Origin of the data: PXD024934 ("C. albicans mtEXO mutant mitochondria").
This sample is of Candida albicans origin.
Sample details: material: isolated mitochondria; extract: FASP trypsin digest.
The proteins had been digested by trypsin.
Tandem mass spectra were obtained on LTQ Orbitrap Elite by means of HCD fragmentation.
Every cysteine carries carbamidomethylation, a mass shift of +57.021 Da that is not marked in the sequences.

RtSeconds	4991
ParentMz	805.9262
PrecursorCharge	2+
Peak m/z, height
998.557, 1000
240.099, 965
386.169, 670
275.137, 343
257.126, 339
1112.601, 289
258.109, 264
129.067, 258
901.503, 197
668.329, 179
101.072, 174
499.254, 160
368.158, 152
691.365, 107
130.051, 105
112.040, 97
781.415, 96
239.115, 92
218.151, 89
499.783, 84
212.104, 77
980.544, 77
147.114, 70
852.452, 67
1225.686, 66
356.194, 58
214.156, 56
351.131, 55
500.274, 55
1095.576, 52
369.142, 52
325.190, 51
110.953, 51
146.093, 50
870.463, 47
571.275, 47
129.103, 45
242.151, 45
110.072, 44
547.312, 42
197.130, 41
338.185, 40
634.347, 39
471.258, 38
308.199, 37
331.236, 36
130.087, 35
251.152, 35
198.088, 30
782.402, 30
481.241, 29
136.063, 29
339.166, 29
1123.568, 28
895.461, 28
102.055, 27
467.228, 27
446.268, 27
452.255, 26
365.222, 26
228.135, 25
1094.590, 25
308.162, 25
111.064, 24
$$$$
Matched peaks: 147.114 (y1 +K), 218.151 (y2 +A), 331.236 (y3 +I), 446.268 (y4 +D), 547.312 (y5 +T), 634.347 (y6 +S), 691.365 (y7 +G), 901.503 (y9 +PL), 998.557 (y10 +P), 499.783 (y10 2+), 1112.601 (y11 +N), 1225.686 (y12 +I), 130.051 (b1 +(ac)-S), 258.109 (b2 +Q), 386.169 (b3 +Q), 499.254 (b4 +I), 129.103 (y1-H2O), 130.087 (y1-NH3), 980.544 (y10-H2O), 1094.590 (y11-H2O), 1095.576 (y11-NH3), 240.099 (b2-H2O), 368.158 (b3-H2O), 369.142 (b3-NH3), 481.241 (b4-H2O), 102.055 (a1), 471.258 (a4), 212.104 (int(NP)), 214.156 (int(QI-CO)), 228.135 (int(IN)), 242.151 (int(QI)), 257.126 (int(QQ)), 308.199 (int(PPL)), 325.190 (int(INP)), 356.194 (int(QIN)), 365.222 (int(PPLG)), 452.255 (int(PPLGS)), 571.275 (int(PLGSTD)), 101.072 (imm(Q))
Possible sequences:
1. (ac)-SQQINPPLGSTDIAK, probability 99%
Theoretical neutral mass: 1609.8312 Da | Mass error: +4.2 ppm | Taxon: Candida albicans | Stretches of unproven order: P7-L8